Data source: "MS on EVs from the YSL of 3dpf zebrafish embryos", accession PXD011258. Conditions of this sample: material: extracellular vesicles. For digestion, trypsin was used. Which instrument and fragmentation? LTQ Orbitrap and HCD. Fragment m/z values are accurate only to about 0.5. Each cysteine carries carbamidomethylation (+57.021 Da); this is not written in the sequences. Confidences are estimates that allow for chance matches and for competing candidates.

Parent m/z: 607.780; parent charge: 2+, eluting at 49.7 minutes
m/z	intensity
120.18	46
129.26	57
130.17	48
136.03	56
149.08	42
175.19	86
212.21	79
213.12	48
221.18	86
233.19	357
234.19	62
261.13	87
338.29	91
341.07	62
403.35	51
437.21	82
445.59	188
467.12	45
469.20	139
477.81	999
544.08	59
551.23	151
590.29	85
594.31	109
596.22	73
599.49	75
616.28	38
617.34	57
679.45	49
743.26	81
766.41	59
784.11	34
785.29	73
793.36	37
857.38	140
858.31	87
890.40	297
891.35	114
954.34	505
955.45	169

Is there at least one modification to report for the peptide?
Yes, report oxidation on M5.

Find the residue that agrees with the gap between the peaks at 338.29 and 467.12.
Spacing 128.83 -> glutamate (E), residue mass 129.04.

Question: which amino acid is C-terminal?
Arginine, symbol R.

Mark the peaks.
imm(F) = 120.18 | imm(Y) = 136.03 | y(1) = 175.19 | a(2) = 233.19 | b(2) = 261.13 | y(2) = 338.29 | y(3) = 467.12 | y(7)^2 = 477.81 | y(8)^2 = 551.23 | y(4) = 596.22 | y(5) = 743.26 | y(6) = 857.38 | y(6) isotope = 858.31 | y(7) = 954.34 | y(7) isotope = 955.45

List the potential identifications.
1) LFPNM(ox)EEYR, secure, 99%

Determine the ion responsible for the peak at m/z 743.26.
For m/z 743.26, the assignment is y(5): the last 5 residues (MEEYR), charge 1+.

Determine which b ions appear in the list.
b2.